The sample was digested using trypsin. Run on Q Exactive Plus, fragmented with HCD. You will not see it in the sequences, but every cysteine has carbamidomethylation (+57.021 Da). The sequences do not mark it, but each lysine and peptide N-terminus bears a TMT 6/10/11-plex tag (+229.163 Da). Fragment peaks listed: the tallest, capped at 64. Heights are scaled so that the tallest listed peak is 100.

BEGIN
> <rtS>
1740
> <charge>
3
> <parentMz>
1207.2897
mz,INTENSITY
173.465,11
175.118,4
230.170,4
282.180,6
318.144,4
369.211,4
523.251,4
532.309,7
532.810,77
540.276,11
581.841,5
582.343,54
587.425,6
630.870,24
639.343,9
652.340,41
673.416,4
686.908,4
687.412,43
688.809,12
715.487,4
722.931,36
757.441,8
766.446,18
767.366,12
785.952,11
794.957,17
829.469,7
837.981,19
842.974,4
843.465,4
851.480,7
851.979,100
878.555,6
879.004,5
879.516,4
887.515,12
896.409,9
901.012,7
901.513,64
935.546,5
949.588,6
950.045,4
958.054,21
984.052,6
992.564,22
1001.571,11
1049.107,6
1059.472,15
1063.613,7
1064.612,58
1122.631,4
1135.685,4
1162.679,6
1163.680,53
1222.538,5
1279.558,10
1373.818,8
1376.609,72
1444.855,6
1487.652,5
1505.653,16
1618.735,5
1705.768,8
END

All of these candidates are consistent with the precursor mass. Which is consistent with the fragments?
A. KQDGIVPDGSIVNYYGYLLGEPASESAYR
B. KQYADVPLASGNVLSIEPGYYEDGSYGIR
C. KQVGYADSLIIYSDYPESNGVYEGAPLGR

Candidate B, KQYADVPLASGNVLSIEPGYYEDGSYGIR. Series b and y, matched ions: 3 for A, 32 for B and 3 for C.

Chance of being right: 0.99
Ion assignments: {"175.118": "y1", "230.170": "intact tag", "282.180": "internal PLA", "318.144": "internal PGY", "369.211": "internal PLAS", "532.810": "b5^2", "540.276": "internal PLASGN", "582.343": "b6^2", "587.425": "b1", "630.870": "b7^2", "652.340": "y6", "687.412": "b8^2", "688.809": "y12^2", "715.487": "b2", "722.931": "b9^2", "757.441": "b10-H2O^2", "766.446": "b10^2", "767.366": "y7", "785.952": "b11-H2O^2", "794.957": "b11^2", "842.974": "b12-H2O^2", "843.465": "b12-NH3^2", "851.979": "b12^2", "878.555": "b3", "896.409": "y8", "901.513": "b13^2", "949.588": "b4", "958.054": "b14^2", "992.564": "b15-H2O^2", "1001.571": "b15^2", "1049.107": "b16-H2O^2", "1059.472": "y9", "1064.612": "b5", "1122.631": "b17^2", "1135.685": "a6", "1163.680": "b6", "1222.538": "y10", "1279.558": "y11", "1373.818": "b8", "1376.609": "y12", "1444.855": "b9", "1487.652": "y13-H2O", "1505.653": "y13", "1618.735": "y14", "1705.768": "y15"}